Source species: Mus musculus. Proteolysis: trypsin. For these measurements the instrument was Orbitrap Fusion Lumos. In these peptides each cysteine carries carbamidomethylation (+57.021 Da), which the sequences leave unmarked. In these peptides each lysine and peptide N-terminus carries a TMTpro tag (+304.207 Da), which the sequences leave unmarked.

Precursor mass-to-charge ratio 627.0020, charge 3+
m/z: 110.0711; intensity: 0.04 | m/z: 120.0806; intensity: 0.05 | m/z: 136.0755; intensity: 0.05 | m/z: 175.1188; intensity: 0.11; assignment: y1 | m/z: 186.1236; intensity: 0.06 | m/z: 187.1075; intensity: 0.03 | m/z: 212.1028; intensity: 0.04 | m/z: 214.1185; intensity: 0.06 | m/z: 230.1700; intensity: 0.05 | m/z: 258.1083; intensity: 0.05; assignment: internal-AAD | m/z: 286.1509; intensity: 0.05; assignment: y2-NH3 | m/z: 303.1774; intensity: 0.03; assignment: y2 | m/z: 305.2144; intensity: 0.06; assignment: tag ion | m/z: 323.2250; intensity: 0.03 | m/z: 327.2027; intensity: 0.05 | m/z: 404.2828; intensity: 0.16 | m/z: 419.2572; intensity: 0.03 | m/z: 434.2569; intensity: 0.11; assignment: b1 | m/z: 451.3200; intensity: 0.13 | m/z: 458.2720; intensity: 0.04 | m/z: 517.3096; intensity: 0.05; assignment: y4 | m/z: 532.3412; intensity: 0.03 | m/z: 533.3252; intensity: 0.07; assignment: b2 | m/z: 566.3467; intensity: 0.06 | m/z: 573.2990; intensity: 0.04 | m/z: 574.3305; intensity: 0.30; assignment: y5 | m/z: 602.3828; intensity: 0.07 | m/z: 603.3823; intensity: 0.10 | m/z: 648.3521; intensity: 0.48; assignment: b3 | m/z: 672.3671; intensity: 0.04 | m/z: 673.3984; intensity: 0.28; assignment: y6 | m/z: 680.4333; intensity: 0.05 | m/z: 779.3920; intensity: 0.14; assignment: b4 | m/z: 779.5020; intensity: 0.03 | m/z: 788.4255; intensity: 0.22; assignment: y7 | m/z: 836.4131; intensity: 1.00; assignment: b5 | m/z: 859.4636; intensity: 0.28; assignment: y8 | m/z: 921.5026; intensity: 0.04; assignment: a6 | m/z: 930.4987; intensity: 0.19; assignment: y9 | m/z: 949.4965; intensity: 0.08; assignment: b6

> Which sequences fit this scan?
EVDMGLAADVGTLQR
Assignment confidence: 0.99
Lower-ranked matches: none

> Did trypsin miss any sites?
None.

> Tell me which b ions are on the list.
b1, b2, b3, b4, b5 and b6.

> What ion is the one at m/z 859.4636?
m/z 859.4636 is assigned as y8, that is, the last 8 residues (ADVGTLQR), charge 1+.